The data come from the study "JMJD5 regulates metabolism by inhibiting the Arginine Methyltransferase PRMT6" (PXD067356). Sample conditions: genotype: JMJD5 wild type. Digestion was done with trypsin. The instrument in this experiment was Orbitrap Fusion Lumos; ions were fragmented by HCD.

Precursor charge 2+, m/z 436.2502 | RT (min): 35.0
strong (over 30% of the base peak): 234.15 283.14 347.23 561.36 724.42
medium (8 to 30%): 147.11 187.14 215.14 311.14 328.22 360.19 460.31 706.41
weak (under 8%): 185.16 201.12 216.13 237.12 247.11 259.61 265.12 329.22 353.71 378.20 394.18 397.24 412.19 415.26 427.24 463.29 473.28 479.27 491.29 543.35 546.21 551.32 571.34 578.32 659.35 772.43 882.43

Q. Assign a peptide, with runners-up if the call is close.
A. FYTLLSK [99%]

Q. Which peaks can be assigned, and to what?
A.
147.11 y1
187.14 int(TL-28)
201.12 int(LS)
215.14 int(TL)
216.13 y2-18
234.15 y2
237.12 int(YT-28)
247.11 int(YT-18)
265.12 int(YT)
283.14 a2
311.14 b2
328.22 int(TLL)
329.22 y3-18
347.23 y3
353.71 y6-18^2
360.19 int(YTL-18)
378.20 int(YTL)
394.18 b3-18
412.19 b3
415.26 int(TLLS)
427.24 prec-18^2
460.31 y4
491.29 int(YTLL)
543.35 y5-18
561.36 y5
706.41 y6-18
724.42 y6

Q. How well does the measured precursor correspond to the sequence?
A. Against the calculated m/z of 436.2498, the error is +0.9 ppm.

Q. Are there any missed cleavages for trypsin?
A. No missed cleavages.